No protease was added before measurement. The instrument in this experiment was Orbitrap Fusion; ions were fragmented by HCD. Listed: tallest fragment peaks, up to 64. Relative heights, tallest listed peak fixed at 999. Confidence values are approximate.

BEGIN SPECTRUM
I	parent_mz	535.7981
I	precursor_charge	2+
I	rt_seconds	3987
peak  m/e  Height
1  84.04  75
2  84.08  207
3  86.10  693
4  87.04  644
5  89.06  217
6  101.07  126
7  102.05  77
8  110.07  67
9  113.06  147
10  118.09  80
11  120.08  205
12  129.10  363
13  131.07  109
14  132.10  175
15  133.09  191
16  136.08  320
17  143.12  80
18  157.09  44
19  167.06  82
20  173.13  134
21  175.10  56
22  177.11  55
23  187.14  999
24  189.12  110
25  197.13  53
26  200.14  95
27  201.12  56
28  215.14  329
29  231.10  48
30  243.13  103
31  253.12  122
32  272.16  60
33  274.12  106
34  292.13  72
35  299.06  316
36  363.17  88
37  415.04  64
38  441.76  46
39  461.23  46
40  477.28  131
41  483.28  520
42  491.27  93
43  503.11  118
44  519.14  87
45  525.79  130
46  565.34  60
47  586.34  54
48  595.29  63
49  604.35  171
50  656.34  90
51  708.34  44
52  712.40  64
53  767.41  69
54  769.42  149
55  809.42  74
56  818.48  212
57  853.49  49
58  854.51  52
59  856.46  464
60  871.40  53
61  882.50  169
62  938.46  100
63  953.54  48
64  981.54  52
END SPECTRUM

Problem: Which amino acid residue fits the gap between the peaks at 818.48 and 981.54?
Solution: Observed 163.06, residue mass 163.06, matched to tyrosine (Y).

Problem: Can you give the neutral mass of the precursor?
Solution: Neutral mass: 1069.582 Da; formula: (m/z − 1.00728) × 2.

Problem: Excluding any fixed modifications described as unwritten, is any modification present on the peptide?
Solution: No modifications to list.

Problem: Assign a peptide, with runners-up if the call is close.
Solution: TLGSFAKIYA
Confidence: 99%

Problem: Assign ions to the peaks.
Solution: 253.12 y2 +YA, 565.34 y5 +AKI, 712.40 y6 +F, 856.46 y8 +GS, 215.14 b2 +TL, 272.16 b3 +G, 818.48 b8, 981.54 b9 +Y, 491.27 b9++, 477.28 y4-NH3, 197.13 b2-H2O, 187.14 a2, 274.12 internal GSF-H2O, 292.13 internal GSF, 363.17 internal GSFA, 84.08 Imm-K-NH3, 86.10 Imm-L/I, 120.08 Imm-F, 136.08 Imm-Y

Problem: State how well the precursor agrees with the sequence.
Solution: By calculation the m/z is 535.7977, which means an error of +0.8 ppm.

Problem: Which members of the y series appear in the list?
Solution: y2, y5, y6 and y8.